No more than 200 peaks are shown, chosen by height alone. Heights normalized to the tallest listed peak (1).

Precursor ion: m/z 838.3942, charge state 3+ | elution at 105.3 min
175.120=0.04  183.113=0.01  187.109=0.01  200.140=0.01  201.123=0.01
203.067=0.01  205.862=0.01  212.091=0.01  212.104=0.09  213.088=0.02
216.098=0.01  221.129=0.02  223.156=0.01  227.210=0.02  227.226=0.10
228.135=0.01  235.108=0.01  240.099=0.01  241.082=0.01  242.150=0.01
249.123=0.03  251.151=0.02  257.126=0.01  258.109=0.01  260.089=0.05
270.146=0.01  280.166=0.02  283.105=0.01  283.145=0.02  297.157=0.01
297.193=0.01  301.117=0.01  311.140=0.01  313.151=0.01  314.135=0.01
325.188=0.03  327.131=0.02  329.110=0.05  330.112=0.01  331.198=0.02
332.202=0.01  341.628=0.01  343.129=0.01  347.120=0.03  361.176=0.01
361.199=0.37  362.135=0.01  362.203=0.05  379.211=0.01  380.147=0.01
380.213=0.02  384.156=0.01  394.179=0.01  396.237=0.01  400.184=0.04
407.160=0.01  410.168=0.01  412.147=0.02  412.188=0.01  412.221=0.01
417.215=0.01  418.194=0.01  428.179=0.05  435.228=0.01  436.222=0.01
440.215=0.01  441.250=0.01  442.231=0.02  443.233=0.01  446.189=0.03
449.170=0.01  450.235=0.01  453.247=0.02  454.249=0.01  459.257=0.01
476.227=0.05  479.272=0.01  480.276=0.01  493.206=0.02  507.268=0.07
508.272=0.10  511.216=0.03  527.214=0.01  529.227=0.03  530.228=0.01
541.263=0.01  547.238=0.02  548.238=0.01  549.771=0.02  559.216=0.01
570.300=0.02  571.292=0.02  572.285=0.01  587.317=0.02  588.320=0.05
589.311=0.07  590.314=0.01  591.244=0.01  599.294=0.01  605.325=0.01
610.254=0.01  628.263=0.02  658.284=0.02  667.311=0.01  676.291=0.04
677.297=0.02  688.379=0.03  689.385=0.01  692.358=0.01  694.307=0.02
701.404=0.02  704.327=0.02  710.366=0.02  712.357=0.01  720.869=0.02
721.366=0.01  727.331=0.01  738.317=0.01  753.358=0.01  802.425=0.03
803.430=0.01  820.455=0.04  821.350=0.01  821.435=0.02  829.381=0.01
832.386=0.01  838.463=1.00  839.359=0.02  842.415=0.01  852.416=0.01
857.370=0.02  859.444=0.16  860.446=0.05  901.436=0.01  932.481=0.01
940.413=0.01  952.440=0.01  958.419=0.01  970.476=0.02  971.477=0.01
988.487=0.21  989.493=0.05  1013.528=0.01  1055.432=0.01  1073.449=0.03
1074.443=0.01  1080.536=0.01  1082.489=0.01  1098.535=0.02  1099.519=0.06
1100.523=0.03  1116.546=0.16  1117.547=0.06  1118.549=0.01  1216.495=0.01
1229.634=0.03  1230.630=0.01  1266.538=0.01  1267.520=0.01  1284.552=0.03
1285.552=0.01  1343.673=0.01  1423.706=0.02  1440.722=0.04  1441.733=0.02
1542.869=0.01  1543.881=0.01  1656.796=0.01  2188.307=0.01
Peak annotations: 175.120 y1 +R | 361.199 y2 +W | 476.227 y3 +D | 589.311 y4 +I | 688.379 y5 +V | 802.425 y6 +N | 859.444 y7 +G | 988.487 y8 +E | 1116.546 y9 +Q | 1229.634 y10 +I | 1343.673 y11 +N | 1440.722 y12 +P | 720.869 y12^2 | 1656.796 y14 +TD | 260.089 b3 +SGD | 347.120 b4 +S | 446.189 b5 +V | 547.238 b6 +T | 694.307 b7 +F | 857.370 b8 +Y | 958.419 b9 +T | 1073.449 b10 +D | 1284.552 b12 +PN | 572.285 y4-NH3 | 842.415 y7-NH3 | 970.476 y8-H2O | 1098.535 y9-H2O | 1099.519 y9-NH3 | 549.771 y9-H2O^2 | 1423.706 y12-NH3 | 712.357 y12-NH3^2 | 901.436 y15-H2O^2 | 329.110 b4-H2O | 428.179 b5-H2O | 529.227 b6-H2O | 676.291 b7-H2O | 940.413 b9-H2O | 1055.432 b10-H2O | 1266.538 b12-H2O | 1267.520 b12-NH3 | 418.194 a5 | 829.381 a8 | 832.386 p-H2O^3 | 183.113 internal-VT-H2O | 187.109 internal-SV | 200.140 internal-NI-CO | 201.123 internal-VT | 203.067 internal-DS | 212.104 internal-PN | 213.088 internal-DP | 221.129 internal-TF-CO | 228.135 internal-NI | 240.099 internal-QE-H2O | 242.150 internal-IQ | 249.123 internal-TF | 258.109 internal-QE | 283.105 internal-EGN-H2O | 283.145 internal-FY-CO | 301.117 internal-EGN | 311.140 internal-FY | 314.135 internal-TDP | 325.188 internal-PNI | 327.131 internal-DPN | 362.135 internal-YTD-H2O | 380.147 internal-YTD | 394.179 internal-TFY-H2O | 400.184 internal-EGNV | 412.188 internal-TFY | 435.228 internal-SVTF | 440.215 internal-DPNI | 442.231 internal-NVID | 453.247 internal-PNIQ | 527.214 internal-FYTD | 330.112 b4-H2O isotope | 362.203 y2 isotope | 454.249 internal-PNIQ isotope | 530.228 b6-H2O isotope | 548.238 b6 isotope | 590.314 y4 isotope | 677.297 b7-H2O isotope | 689.385 y5 isotope | 721.366 y12^2 isotope | 803.430 y6 isotope | 860.446 y7 isotope | 971.477 y8-H2O isotope | 989.493 y8 isotope | 1100.523 y9-NH3 isotope | 1117.547 y9 isotope | 1118.549 y9 2nd isotope | 1230.630 y10 isotope | 1285.552 b12 isotope | 1441.733 y12 isotope
Hits:
* SGDSVTFYTDPNIQEGNVIDWR (very strong, 99%)
PTMs: none
Precursor mass error: +4.0 ppm
Taxon: Danio rerio
Measured neutral mass: 2512.161 Da
Order not shown by the fragments: S1-D3

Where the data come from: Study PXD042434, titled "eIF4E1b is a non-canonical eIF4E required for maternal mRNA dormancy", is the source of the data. Sample source (organism): Danio rerio. Protease for the digest: trypsin. Acquired with HCD fragmentation.